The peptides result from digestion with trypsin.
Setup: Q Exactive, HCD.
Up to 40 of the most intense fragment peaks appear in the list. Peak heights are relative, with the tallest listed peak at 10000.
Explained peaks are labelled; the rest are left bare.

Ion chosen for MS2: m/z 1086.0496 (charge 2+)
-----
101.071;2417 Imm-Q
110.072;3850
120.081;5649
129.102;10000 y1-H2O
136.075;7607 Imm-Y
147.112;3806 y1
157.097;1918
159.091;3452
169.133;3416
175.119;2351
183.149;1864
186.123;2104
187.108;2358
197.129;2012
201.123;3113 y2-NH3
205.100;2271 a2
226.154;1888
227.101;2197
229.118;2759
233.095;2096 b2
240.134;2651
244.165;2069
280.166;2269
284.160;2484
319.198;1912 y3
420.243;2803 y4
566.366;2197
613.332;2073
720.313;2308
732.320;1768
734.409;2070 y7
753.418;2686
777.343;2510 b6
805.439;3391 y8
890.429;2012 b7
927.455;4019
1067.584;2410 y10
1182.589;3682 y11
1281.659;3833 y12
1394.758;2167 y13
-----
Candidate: TMTEK(+57.02)EIVDYVASQVTTAK
Confidence in the match: tentative
Also possible: TMTE(+57.02)KEIVDYVASQVTTAK, doubtful; TMTEKE(+57.02)IVDYVASQVTTAK, doubtful
The peaks do not settle the modification site.
Precursor neutral mass: 2170.085 Da